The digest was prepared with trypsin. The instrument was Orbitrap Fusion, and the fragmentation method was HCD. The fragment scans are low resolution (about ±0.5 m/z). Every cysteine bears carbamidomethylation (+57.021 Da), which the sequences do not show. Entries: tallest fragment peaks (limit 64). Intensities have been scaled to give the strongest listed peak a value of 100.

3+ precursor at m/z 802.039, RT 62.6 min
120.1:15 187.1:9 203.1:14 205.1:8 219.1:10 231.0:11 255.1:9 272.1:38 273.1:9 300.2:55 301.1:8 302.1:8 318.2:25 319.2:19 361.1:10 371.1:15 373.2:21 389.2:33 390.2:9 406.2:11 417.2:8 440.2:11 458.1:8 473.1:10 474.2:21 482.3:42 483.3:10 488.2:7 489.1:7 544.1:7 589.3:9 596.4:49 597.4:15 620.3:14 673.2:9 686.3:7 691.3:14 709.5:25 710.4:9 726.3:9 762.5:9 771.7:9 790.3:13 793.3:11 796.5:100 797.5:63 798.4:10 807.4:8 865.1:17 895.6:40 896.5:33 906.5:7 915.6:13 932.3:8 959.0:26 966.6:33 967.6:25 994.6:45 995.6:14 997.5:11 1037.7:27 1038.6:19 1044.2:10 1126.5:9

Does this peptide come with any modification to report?
No, none to report.

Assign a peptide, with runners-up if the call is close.
VSMVASTEGGMDIETVAHDTPEK, probability 99%

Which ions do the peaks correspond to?
187.1 = b2 | 300.2 = b3-H2O | 318.2 = b3 | 373.2 = y3 | 417.2 = b4 | 474.2 = y4 | 488.2 = b5 | 589.3 = y5 | 620.3 = y11²⁺ | 726.3 = y6 | 865.1 = y16²⁺ | 906.5 = y17-H2O²⁺ | 915.6 = y17²⁺ | 959.0 = y18²⁺ | 994.6 = y19²⁺ | 997.5 = y9 | 1044.2 = y20²⁺ | 1126.5 = y10

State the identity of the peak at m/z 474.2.
m/z 474.2 is assigned as y4, that is, the last 4 residues (TPEK), charge 1+.